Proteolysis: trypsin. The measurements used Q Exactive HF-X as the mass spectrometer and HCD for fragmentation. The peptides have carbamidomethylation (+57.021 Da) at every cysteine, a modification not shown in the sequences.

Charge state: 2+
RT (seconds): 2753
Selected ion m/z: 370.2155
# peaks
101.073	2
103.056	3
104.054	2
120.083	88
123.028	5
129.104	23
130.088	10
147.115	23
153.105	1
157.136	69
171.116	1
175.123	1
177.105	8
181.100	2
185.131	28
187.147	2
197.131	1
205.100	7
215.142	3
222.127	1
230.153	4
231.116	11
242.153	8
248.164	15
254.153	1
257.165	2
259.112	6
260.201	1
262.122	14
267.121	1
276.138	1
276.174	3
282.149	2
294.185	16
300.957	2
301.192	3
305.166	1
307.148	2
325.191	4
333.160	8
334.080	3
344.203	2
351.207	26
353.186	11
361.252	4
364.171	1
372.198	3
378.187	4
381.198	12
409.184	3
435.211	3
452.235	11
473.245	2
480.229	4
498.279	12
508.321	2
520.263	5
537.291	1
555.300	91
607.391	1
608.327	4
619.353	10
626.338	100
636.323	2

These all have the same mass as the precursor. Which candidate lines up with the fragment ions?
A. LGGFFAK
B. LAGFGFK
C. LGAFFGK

The answer is LAGFGFK, option B. Totals of matched b and y ions: 3 for A, 8 for B and 6 for C.

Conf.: very strong
Peak assignments: [(120.083, "immonium F"), (129.104, "y(1)-H2O"), (130.088, "y(1)-NH3"), (147.115, "y(1)"), (157.136, "a(2)"), (177.105, "int. GF-CO"), (185.131, "b(2)"), (205.100, "int. GF"), (242.153, "b(3)"), (262.122, "int. GFG"), (276.138, "int. AGF"), (276.174, "y(2)-H2O"), (294.185, "y(2)"), (333.160, "int. AGFG"), (351.207, "y(3)"), (498.279, "y(4)"), (555.300, "y(5)"), (626.338, "y(6)")]